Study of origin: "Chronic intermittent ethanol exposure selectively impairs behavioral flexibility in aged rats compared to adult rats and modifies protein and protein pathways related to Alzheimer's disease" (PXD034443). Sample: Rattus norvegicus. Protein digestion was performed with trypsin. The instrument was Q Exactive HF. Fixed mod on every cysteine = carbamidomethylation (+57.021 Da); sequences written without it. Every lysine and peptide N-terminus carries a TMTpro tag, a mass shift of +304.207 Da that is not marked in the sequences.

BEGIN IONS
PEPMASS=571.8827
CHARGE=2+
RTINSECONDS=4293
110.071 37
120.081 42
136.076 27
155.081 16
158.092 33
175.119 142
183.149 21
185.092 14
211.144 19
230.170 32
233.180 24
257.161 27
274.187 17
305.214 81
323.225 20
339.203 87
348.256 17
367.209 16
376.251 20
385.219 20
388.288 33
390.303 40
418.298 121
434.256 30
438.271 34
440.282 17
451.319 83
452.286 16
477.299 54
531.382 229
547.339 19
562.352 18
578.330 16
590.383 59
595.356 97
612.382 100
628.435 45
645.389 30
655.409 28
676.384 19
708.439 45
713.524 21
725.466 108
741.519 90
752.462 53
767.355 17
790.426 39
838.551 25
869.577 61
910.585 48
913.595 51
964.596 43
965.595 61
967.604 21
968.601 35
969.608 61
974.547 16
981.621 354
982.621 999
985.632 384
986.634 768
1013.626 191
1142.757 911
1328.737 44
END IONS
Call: ILPLQVR (prob. 0.55); or LLPLQVR (prob. 0.40)
I/L variants: identical fragment masses.
Measured neutral mass: 1141.751 Da
Explained peaks for the leading candidate: 158.092 is y(1)-NH3, 175.119 is y(1), 257.161 is y(2)-NH3, 274.187 is y(2), 305.214 is cleaved tag, 385.219 is y(3)-NH3, 390.303 is a(1), 418.298 is b(1), 531.382 is b(2), 595.356 is y(5)-NH3, 612.382 is y(5), 628.435 is b(3), 708.439 is y(6)-NH3, 713.524 is a(4), 725.466 is y(6), 741.519 is b(4), 869.577 is b(5), 1142.757 is parent